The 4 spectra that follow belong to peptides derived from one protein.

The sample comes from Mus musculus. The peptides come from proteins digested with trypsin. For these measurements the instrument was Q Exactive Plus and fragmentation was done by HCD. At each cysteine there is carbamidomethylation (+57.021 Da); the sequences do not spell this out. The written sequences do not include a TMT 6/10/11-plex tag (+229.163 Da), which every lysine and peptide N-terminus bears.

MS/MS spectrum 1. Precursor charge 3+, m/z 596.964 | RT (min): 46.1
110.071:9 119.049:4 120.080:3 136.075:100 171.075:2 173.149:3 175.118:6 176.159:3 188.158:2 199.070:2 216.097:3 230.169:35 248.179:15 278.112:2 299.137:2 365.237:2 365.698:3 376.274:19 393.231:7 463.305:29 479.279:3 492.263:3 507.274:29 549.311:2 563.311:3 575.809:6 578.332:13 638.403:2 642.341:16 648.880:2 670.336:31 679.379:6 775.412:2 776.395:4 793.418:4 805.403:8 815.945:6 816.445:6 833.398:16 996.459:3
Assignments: 376.274 y1; 463.305 y2; 578.332 y3; 679.379 y4; 793.418 y5; 393.231 b1; 507.274 b2; 670.336 b3; 833.398 b4; 996.459 b5; 775.412 y5-H2O; 776.395 y5-NH3; 365.237 a1; 479.279 a2; 642.341 a3; 805.403 a4; 216.097 internal NT; 278.112 internal NY; 136.075 immonium Y; 230.169 intact tag
Rank 1: YNYYYNTDSK (99%)

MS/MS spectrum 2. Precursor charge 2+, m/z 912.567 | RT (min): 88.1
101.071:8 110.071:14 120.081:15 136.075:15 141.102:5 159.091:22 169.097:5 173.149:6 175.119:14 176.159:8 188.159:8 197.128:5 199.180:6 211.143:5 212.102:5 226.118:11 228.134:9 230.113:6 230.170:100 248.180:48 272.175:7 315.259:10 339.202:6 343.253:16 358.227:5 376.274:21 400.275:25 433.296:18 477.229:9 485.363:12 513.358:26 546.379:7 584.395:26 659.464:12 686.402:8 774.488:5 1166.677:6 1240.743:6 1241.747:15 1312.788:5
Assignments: 376.274 y1; 433.296 y2; 546.379 y3; 659.464 y4; 774.488 y5; 1240.743 y9; 343.253 b1; 400.275 b2; 513.358 b3; 584.395 b4; 315.259 a1; 485.363 a3; 339.202 internal PQI; 101.071 immonium Q; 230.170 intact tag
Rank 1: LGIAPQIQDLLGK (99%)

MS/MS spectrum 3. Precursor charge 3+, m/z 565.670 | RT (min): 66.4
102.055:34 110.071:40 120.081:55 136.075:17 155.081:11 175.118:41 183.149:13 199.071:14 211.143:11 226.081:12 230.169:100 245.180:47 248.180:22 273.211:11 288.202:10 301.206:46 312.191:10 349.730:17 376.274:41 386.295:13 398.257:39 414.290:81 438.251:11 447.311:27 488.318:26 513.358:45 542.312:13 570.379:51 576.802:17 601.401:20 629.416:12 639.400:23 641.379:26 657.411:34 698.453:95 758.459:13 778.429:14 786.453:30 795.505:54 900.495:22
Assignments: 175.118 y1; 288.202 y2; 488.318 y4; 601.401 y5; 698.453 y6; 349.730 y6(2+); 795.505 y7; 398.257 y7(2+); 301.206 b1; 414.290 b2; 513.358 b3; 570.379 b4; 657.411 b5; 786.453 b6; 900.495 b7; 639.400 b5-H2O; 273.211 a1; 386.295 a2; 629.416 a5; 758.459 a6; 183.149 internal PL-CO; 211.143 internal PL; 312.191 internal PLT; 102.055 immonium E; 230.169 intact tag
Rank 1: ALVGSENPPLTVIR (99%)

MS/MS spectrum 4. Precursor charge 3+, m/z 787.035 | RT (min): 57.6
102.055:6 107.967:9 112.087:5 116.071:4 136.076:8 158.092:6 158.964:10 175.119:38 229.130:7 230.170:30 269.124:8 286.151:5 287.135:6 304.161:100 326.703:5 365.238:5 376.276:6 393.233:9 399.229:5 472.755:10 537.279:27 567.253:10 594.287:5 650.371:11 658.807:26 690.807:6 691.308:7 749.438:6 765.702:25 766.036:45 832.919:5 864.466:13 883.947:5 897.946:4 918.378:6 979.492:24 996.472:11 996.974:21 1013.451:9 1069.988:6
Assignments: 175.119 y1; 304.161 y2; 690.807 y11(2+); 393.233 b1; 650.371 b4; 749.438 b5; 864.466 b6; 979.492 b7; 832.919 b13(2+); 158.092 y1-NH3; 286.151 y2-H2O; 287.135 y2-NH3; 918.378 y8-CH4SO; 658.807 y11-CH4SO(2+); 365.238 a1; 765.702 prec-CH4SO(3+); 102.055 immonium E; 112.087 immonium R-NH3; 136.076 immonium Y; 230.170 intact tag; 691.308 y11(2+) 13C; 766.036 prec-CH4SO(3+) 13C
Rank 1: YGSIVDDERLSAEEM(ox)DER (99%)

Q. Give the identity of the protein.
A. Ras GTPase-activating-like protein IQGAP2 (Iqgap2, Q3UQ44).